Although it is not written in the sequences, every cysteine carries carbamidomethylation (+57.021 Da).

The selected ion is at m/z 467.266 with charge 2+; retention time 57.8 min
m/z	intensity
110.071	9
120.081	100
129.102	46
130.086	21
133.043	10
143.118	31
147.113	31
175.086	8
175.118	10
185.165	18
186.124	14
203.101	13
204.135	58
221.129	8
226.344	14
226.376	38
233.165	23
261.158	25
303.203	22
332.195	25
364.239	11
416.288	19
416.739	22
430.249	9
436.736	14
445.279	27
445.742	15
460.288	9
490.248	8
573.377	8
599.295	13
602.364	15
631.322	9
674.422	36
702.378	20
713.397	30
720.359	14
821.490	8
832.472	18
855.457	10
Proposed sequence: TFT(-h2o)WLVGK (more likely than not, 80%) / T(-h2o)FTWLVGK (less likely, 5%)
Species: Homo sapiens
Measured neutral mass: 932.517 Da
Identified fragments, assuming the first: 147.113 -> y1, 204.135 -> y2, 303.203 -> y3, 416.288 -> y4, 602.364 -> y5, 832.472 -> y7, 416.739 -> y7 2+, 631.322 -> b5, 129.102 -> y1-H2O, 130.086 -> y1-NH3, 186.124 -> y2-H2O, 221.129 -> a2, 120.081 -> imm F

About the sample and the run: Biological source: Homo sapiens. Conditions of this sample: strain: MCF7; material: cells; extract: pan-14-3-3 immunoprecipitation. Digestion: trypsin. The instrument was Orbitrap Exploris 480, and the fragmentation method was HCD.